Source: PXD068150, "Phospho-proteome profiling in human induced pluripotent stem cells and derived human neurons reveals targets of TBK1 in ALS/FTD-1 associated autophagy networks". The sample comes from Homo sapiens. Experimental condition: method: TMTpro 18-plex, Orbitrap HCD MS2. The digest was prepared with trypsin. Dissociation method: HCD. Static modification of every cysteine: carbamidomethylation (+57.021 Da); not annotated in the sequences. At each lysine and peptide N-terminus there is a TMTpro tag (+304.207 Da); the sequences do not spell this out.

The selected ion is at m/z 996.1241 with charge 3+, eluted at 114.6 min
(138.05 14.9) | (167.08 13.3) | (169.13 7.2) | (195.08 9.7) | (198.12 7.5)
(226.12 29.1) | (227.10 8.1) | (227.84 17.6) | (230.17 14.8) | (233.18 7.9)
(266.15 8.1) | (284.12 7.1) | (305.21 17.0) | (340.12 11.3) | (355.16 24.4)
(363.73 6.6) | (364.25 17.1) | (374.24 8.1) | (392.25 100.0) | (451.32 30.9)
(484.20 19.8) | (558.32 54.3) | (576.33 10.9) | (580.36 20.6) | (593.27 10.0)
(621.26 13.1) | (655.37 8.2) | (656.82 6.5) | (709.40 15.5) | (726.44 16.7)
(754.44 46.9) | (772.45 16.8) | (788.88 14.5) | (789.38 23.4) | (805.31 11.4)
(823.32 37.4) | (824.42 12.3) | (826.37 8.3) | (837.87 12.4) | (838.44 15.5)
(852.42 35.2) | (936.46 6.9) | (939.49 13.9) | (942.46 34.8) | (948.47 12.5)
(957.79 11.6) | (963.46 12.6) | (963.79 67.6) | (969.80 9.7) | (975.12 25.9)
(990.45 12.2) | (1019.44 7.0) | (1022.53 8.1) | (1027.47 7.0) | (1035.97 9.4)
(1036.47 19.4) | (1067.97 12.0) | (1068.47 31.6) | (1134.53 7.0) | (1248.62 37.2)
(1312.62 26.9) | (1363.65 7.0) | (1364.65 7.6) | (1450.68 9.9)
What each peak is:
* 451.32 = y1 +K
* 580.36 = y2 +E
* 709.40 = y3 +E
* 838.44 = y4 +E
* 939.49 = y5 +T
* 1312.62 = y8 +PEM[Oxidation]
* 656.82 = y8++
* 826.37 = y11++ +HSD
* 1019.44 = y14++ +QEE
* 1067.97 = y15++ +P
* 392.25 = b1 +S
* 852.42 = b5
* 837.87 = b12++
* 1022.53 = y6-CH4SO
* 1248.62 = y8-CH4SO
* 1363.65 = y9-CH4SO
* 1450.68 = y10-CH4SO
* 1035.97 = y15-CH4SO++
* 558.32 = b3-H3PO4
* 655.37 = b4-H3PO4
* 754.44 = b5-H3PO4
* 788.88 = b12-H3PO4++
* 364.25 = a1
* 824.42 = a5
* 963.46 = p-H3PO4+++
* 990.45 = p-NH3+++
* 198.12 = internal-PQ-CO
* 226.12 = internal-PQ
* 227.10 = internal-PE
* 340.12 = internal-HSD
* 355.16 = internal-PQE
* 484.20 = internal-PQEE
* 621.26 = internal-PQEEH
* 305.21 = tag ion
* 789.38 = b12-H3PO4++ isotope
* 1036.47 = y15-CH4SO++ isotope
* 1364.65 = y9-CH4SO isotope
Ranked matches:
* SPS[Phospho]PVPQEEHSDPEM[Oxidation]TEEEK [98%]
Molecular formula: C110[13C]14H195N26[15N]4O50PS
Precursor error: +1.9 ppm
Cleavages seen: 10 of 19
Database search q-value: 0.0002
From protein: Arginine/serine-rich protein PNISR (PNISR, Q8TF01)
Position in protein: 311-330
Protein's organism: Homo sapiens
Observed mass: 2985.350 Da
Residues whose order the peaks leave open: P2-V5, Q7-E9, H10-D12, P13-M15